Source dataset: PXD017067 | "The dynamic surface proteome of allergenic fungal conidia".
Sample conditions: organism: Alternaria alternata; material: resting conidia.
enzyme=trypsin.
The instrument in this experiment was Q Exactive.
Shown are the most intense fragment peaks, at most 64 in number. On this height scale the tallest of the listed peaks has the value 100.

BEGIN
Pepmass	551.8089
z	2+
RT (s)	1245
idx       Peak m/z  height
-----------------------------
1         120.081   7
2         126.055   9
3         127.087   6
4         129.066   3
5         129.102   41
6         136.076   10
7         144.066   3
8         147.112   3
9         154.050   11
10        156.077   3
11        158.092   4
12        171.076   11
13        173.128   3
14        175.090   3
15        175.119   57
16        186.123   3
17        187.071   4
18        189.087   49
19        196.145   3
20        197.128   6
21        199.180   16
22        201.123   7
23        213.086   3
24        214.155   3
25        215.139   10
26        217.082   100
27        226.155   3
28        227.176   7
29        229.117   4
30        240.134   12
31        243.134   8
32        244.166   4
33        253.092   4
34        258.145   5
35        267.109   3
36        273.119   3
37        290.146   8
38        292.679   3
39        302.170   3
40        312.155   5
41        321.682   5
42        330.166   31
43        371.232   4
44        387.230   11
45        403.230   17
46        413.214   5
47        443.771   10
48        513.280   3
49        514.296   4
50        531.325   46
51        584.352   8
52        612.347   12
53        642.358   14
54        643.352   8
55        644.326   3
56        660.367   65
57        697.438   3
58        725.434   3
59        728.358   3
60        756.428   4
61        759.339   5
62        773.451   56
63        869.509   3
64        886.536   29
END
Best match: SELLEKIDR
Estimated confidence: 99%
Alternative assignments: -
Modifications: none; Formula: C47H83N13O17; Mass error: +0.2 ppm; Matched intensity: 74%; Stretches of unproven order: S1-E2
Peak labels: 175.119: y1+; 290.146: y2+; 403.230: y3+; 531.325: y4+; 660.367: y5+; 773.451: y6+; 387.230: y6++; 886.536: y7+; 443.771: y7++; 217.082: b2+; 330.166: b3+; 158.092: y1-NH3+; 273.119: y2-NH3+; 514.296: y4-NH3+; 642.358: y5-H2O+; 321.682: y5-H2O++; 756.428: y6-NH3+; 869.509: y7-NH3+; 312.155: b3-H2O+; 189.087: a2+; 302.170: a3+; 199.180: internal LL-CO; 201.123: internal ID-CO; 215.139: internal EL-CO; 227.176: internal LL; 229.117: internal ID; 240.134: internal EK-H2O; 243.134: internal EL; 258.145: internal EK; 371.232: internal LEK